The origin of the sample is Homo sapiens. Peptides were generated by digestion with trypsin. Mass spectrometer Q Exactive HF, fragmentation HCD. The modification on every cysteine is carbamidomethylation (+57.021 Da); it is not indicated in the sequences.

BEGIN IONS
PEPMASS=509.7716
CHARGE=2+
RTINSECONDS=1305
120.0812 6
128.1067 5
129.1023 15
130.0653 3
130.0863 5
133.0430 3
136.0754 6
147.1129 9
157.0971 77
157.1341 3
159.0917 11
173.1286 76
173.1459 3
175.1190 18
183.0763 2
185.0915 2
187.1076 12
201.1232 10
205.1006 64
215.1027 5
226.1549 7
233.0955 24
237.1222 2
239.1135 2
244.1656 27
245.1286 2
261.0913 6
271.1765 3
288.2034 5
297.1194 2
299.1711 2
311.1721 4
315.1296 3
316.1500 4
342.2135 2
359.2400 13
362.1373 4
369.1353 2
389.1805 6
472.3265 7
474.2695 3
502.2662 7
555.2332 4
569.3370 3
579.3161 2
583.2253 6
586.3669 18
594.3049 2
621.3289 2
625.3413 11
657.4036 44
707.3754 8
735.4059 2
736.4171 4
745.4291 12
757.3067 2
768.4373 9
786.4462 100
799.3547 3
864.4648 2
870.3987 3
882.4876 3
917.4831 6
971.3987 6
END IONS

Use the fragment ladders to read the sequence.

In neutral form, the 2+ precursor at m/z 509.7716 has a mass of 1017.529 Da.

y series, reading in from the C-terminus, initial value water plus a proton (19.018):
y1 175.1190: +156.1012 = R
y2 288.2034: +113.0844 = L/I
y3 359.2400: +71.0366 = A
y4 472.3265: +113.0865 = L/I
y5 586.3669: +114.0404 = N
y6 657.4036: +71.0367 = A
y7 786.4462: +129.0426 = E
y8 917.4831: +131.0369 = M
From: last y ion; to: whole peptide (MH+); difference: 101.05 = T

b ladder, read from the N-terminal end, beginning with a proton (1.007):
b2 233.0955: +232.0882 = maybe M + T; order not shown
b3 362.1373: +129.0418 = E

Matched peptide: TMEANLALR. Calculated mass: 1017.528 Da. Note that the steps do not separate L from I.

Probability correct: 0.99
Identified fragments: y1 175.1190 | a2 205.1006 | b2 233.0955 | int ME 261.0913 | y2-17 271.1765 | y2 288.2034 | int EAN-18 297.1194 | int ANL 299.1711 | int EAN 315.1296 | y3-17 342.2135 | y3 359.2400 | b3 362.1373 | y4 472.3265 | y5-17 569.3370 | y5 586.3669 | y6 657.4036 | y7-18 768.4373 | y7 786.4462 | y8 917.4831